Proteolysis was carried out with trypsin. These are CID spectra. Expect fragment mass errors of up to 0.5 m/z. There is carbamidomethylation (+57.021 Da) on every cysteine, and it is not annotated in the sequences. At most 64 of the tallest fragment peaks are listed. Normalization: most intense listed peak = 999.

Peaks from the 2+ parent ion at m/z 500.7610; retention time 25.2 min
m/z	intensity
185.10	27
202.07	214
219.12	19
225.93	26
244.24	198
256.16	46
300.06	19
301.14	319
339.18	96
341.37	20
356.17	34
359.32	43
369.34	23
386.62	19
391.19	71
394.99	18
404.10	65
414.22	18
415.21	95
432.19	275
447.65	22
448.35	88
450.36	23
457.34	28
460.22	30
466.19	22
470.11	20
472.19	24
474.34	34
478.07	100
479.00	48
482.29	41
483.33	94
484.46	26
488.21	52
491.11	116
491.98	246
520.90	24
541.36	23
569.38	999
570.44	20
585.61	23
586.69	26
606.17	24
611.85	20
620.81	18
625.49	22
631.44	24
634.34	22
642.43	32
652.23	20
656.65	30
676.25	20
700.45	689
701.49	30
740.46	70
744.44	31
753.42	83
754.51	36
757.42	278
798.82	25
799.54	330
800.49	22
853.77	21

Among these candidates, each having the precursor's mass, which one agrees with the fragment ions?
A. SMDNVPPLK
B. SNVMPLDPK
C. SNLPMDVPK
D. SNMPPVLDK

B

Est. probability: 99%
Annotated peaks: 244.24 is y2; 359.32 is y3; 569.38 is y5; 700.45 is y6; 799.54 is y7; 457.34 is y8^2; 202.07 is b2; 301.14 is b3; 432.19 is b4; 642.43 is b6; 757.42 is b7; 448.35 is y8-H2O^2; 185.10 is b2-NH3; 414.22 is b4-H2O; 415.21 is b4-NH3; 740.46 is b7-NH3; 491.98 is precursor-H2O^2; 570.44 is y5 13C; 701.49 is y6 13C; 800.49 is y7 13C